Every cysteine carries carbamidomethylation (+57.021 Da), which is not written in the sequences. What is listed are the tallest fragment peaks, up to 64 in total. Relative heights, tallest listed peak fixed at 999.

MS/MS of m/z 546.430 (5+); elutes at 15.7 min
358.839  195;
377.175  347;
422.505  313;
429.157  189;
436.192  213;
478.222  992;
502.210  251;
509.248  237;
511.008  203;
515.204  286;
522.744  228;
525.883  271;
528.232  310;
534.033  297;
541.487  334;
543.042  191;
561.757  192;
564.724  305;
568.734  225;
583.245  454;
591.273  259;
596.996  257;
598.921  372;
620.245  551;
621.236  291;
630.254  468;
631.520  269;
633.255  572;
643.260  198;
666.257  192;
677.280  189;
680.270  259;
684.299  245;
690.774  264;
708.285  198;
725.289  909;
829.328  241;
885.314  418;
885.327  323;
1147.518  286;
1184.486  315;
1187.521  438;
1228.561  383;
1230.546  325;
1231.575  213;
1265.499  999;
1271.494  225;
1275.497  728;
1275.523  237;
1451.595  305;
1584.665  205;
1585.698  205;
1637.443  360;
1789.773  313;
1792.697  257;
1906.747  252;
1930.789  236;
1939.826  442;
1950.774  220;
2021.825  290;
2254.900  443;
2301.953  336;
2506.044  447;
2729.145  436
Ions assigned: y3 = 377.175; y10(3+) = 422.505; internal HM[+15.9949]SG = 429.157; y4 = 478.222; b10-NH3(2+) = 528.232; y9(2+) = 564.724; y5-H2O = 620.245; y5-NH3 = 621.236; y10(2+) = 633.255; b7 = 708.285; y6 = 725.289; y7 = 885.314; y10 = 1265.499; b17-CH4SO = 1939.826; y19 = 2301.953
Peptide call: AAHM[+15.9949]SGHLNHNYNHDKCSCTDSR
Probability correct: 0.90
Modifications: oxidation on M4
Molecular formula: C107H162N40O39S3
Matched intensity: 34%
Cleavages seen: 8 of 22
Precursor neutral mass: 2727.114 Da
Residues whose order the peaks leave open: A1-M4, S5-H7, L8-N13, D15-K16, S18-C19, D21-R23

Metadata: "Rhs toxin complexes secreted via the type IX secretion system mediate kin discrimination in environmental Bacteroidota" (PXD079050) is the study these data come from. The sample under study is from Chryseobacterium nematophagum. Sample conditions: material: culture supernatant (secreted proteins); genotype: wild type; time: overnight culture; extract: TCA precipitation. The peptides come from proteins digested with trypsin. Run on timsTOF HT.